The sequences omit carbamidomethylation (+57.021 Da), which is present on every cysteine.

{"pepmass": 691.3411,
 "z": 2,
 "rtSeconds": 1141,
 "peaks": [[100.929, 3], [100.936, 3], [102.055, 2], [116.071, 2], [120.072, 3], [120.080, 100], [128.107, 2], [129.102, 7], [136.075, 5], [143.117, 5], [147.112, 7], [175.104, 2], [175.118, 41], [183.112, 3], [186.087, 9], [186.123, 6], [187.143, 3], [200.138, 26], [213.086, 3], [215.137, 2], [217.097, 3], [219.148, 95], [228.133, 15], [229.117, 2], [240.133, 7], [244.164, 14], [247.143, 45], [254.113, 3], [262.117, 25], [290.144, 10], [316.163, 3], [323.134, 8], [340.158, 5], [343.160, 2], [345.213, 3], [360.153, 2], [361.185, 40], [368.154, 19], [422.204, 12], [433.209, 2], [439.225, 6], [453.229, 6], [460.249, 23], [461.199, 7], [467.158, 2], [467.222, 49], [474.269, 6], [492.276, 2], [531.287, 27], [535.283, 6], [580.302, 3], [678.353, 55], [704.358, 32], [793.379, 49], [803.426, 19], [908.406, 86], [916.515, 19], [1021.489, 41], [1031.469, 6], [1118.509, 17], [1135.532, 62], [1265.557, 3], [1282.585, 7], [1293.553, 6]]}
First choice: VFNLDDFAGIDR
Estimated confidence: firm
Modifications: none; Elemental formula: C62H92N16O20; Share of listed intensity explained: 70%; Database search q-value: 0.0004; Protein: Leucine-rich repeat-containing protein (DDB_G0293920, Q54B43); Protein's organism: Dictyostelium discoideum; Order taken from the database: V1-F2, G9-I10
Assignments:
ion	m/z
y1	175.118
y2	290.144
y4	460.249
y5	531.287
y6	678.353
y7	793.379
y8	908.406
y9	1021.489
y10	1135.532
b2	247.143
b3	361.185
b4	474.269
y10-17	1118.509
a2	219.148
int. NL-28	200.138
int. NL	228.133
int. LD	229.117
int. FN	262.117
int. NLD	343.160
imm F	120.080

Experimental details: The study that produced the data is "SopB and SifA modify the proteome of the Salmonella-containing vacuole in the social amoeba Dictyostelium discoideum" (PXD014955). The study covers Dictyostelium discoideum and Salmonella enterica subsp. enterica serovar Typhimurium str. 14028S. Conditions of this sample: fraction: gel slice 3. The digesting enzyme was trypsin. Instrument and fragmentation method: Q Exactive, HCD.